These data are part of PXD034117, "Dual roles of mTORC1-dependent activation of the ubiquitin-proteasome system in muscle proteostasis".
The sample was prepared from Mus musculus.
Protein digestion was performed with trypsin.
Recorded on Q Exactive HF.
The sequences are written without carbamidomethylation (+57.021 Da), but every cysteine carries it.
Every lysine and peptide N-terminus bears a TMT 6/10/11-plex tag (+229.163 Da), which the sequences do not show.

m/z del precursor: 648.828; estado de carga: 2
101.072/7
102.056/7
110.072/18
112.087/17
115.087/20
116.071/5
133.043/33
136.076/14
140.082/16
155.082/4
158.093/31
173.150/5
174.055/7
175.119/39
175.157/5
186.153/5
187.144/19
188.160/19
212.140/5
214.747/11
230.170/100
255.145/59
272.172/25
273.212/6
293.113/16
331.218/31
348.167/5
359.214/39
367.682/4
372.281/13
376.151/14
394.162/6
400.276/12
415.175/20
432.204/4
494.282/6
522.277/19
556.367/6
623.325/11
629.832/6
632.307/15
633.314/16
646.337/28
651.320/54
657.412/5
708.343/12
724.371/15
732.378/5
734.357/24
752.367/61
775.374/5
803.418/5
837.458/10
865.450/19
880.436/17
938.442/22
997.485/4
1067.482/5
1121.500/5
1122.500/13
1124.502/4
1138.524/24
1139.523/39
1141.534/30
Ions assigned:
175.119 → y1
272.172 → y2
432.204 → y3
646.337 → y5
775.374 → y6
938.442 → y7
359.214 → b1
522.277 → b2
651.320 → b3
752.367 → b4
865.450 → b5
158.093 → y1-NH3
255.145 → y2-NH3
415.175 → y3-NH3
633.314 → b3-H2O
734.357 → b4-H2O
331.218 → a1
494.282 → a2
623.325 → a3
724.371 → a4
837.458 → a5
293.113 → YE internal
376.151 → YET-H2O internal
394.162 → YET internal
102.056 → imm(E)
112.087 → imm(R-NH3)
133.043 → imm(C(cam))
136.076 → imm(Y)
230.170 → cleaved tag
Best candidate: EYETLCPR
Match probability: 0.99
Chemical formula: C53[13C]4H90N13[15N]O18S
Calculated mass: 1295.6383 Da
Intensity explained: 66%
From protein: Fibrillin-2 (Fbn2, Q61555)
Organism: Mus musculus
Observed mass: 1295.641 Da
Residues whose order the peaks leave open: none